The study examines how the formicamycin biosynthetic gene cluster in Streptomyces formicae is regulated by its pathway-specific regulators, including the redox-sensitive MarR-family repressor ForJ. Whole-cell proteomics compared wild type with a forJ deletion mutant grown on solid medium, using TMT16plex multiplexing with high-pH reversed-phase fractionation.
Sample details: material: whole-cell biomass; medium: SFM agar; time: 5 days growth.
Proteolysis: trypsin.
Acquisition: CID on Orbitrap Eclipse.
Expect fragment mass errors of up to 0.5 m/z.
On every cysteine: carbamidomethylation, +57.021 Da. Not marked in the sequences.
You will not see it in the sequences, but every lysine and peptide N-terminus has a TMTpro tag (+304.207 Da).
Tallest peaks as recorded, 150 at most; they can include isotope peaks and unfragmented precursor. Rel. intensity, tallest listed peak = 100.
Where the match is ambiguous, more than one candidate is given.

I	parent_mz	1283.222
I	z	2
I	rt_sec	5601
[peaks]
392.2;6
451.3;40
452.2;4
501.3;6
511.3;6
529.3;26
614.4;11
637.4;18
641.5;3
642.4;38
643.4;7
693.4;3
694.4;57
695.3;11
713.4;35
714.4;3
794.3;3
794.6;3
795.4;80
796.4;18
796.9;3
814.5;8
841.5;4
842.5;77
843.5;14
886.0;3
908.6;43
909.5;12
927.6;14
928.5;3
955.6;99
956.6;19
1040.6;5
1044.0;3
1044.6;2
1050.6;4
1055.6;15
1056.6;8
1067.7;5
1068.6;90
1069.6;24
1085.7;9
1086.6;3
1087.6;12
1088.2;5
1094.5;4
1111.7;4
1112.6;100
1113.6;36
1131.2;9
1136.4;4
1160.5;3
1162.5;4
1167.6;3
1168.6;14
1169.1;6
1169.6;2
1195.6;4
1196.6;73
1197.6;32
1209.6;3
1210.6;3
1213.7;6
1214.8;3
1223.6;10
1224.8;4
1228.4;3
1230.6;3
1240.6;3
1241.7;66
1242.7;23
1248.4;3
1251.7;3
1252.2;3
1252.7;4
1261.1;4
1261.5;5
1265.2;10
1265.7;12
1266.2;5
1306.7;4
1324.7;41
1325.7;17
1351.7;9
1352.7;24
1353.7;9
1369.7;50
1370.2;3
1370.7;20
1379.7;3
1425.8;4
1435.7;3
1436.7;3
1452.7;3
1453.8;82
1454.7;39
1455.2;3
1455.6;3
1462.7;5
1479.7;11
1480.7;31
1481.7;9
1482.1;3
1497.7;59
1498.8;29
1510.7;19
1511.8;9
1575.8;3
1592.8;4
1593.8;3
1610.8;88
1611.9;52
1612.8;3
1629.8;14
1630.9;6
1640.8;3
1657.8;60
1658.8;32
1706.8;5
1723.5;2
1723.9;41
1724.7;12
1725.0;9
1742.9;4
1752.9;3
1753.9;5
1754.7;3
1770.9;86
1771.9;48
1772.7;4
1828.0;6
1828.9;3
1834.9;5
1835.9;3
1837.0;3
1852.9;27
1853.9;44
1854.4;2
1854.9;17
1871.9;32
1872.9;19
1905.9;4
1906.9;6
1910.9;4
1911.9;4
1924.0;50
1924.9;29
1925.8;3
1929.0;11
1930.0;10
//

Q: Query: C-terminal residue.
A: K = lysine.

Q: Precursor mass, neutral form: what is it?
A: That works out to 2564.429 Da: (m/z − 1.00728) × 2.

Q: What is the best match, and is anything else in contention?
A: SHIAEILQQEGFITGWK
Match probability: 99%

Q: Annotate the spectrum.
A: 1112.6 y7 | 955.6 b6 | 1068.6 b7 | 1610.8 y11 | 1770.9 b13 | 1453.8 b10 | 795.4 y4 | 842.5 b5 | 1196.6 b8 | 1241.7 y8 | 1657.8 b12 | 1497.7 y10 | 694.4 y3 | 1611.9 y11 M+1 | 1369.7 y9 | 1924.0 y14 | 1771.9 b13 M+1 | 908.6 y5 | 1324.7 b9 | 1723.9 y12 | 451.3 y1 | 1454.7 b10 M+1 | 642.4 b3 | 1113.6 y7 M+1 | 713.4 b4 | 1871.9 b14 | 1197.6 b8 M+1 | 1658.8 b12 M+1 | 1498.8 y10 M+1 | 1924.9 y14 M+1 | 1852.9 y13 | 529.3 b2 | 1069.6 b7 M+1 | 1352.7 y9-NH3 | 1242.7 y8 M+1 | 956.6 b6 M+1 | 1510.7 b11 | 1872.9 b14 M+1 | 637.4 y2 | 796.4 y4 M+1 | 1325.7 b9 M+1 | 1055.6 y6 | 1629.8 a12 | 927.6 a6 | 843.5 b5 M+1 | 909.5 y5 M+1 | 1087.6 y16 2+ | 614.4 a3 | 1929.0 b15 | 1479.7 y10-H2O | 1930.0 b15 M+1 | 1223.6 y8-H2O | 1353.7 y9-NH3 M+1 | 1511.8 b11 M+1 | 1351.7 y9-H2O | 814.5 a5 | 1056.6 y6 M+1 | 643.4 b3 M+1 | 1906.9 y14-NH3 | 501.3 a2 | 392.2 b1 | 511.3 b2-H2O | 1834.9 y13-H2O | 1753.9 b13-NH3 | 1706.8 y12-NH3 | 1040.6 a7 | 1306.7 b9-H2O | 1224.8 y8-H2O M+1 | 1094.5 y7-H2O | 452.2 y1 M+1 | 1050.6 b7-H2O | 1592.8 y11-H2O | 1425.8 a10 | 714.4 b4 M+1 | 1435.7 b10-H2O | 1754.7 b13-NH3 M+1 | 1752.9 b13-H2O | 1640.8 b12-NH3

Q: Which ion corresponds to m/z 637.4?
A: m/z 637.4: y2, the last 2 residues (WK), charge 1+.

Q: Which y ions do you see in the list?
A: y1, y2, y3, y4, y5, y6, y7, y8, y9, y10, y11, y12, y13, y14 and y16.

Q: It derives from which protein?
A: Small ribosomal subunit protein uS8 (rpsH, A0ABY3WJI4), residues 34 to 50.

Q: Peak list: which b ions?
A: b1, b2, b3, b4, b5, b6, b7, b8, b9, b10, b11, b12, b13, b14 and b15.